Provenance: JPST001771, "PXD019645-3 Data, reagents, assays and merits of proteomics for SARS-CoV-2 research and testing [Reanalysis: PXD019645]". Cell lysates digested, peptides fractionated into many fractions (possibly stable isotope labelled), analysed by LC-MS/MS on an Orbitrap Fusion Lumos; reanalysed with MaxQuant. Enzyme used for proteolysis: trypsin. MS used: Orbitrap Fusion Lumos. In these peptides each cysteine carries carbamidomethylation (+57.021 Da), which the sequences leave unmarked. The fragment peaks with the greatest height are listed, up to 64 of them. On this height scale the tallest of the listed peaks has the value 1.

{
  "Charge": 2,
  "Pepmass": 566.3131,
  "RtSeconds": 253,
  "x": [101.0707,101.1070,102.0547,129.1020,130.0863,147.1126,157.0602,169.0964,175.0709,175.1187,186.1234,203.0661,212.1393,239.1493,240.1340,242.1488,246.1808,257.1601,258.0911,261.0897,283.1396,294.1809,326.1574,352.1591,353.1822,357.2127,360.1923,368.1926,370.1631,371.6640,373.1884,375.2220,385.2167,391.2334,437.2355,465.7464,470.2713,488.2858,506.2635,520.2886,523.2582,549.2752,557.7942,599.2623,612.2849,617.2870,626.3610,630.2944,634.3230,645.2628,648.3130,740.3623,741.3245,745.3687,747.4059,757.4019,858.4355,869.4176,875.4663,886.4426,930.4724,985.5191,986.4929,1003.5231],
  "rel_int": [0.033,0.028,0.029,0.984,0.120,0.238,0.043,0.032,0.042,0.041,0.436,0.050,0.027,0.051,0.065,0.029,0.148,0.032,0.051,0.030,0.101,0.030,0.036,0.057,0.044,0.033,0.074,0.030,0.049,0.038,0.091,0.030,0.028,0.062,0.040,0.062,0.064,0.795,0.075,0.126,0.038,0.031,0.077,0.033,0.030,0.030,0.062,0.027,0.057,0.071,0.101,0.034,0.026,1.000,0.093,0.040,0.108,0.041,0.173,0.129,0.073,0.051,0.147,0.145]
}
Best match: KQQLQMEVK (prob. 99%)
Calculated mass: 1130.6118 Da
Error: -0.1 ppm
Bonds covered: 8 of 8
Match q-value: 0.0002
Assignments: 147.1126 (y1 +K); 246.1808 (y2 +V); 375.2220 (y3 +E); 506.2635 (y4 +M); 634.3230 (y5 +Q); 747.4059 (y6 +L); 875.4663 (y7 +Q); 1003.5231 (y8 +Q); 257.1601 (b2 +KQ); 385.2167 (b3 +Q); 626.3610 (b5 +LQ); 757.4019 (b6 +M); 886.4426 (b7 +E); 985.5191 (b8 +V); 129.1020 (y1-H2O); 130.0863 (y1-NH3); 357.2127 (y3-H2O); 858.4355 (y7-NH3); 986.4929 (y8-NH3); 239.1493 (b2-H2O); 240.1340 (b2-NH3); 368.1926 (b3-NH3); 869.4176 (b7-NH3); 101.1070 (a1); 557.7942 (precursor-NH3 2+); 373.1884 (int(LQM)); 101.0707 (Q immonium); 102.0547 (E immonium)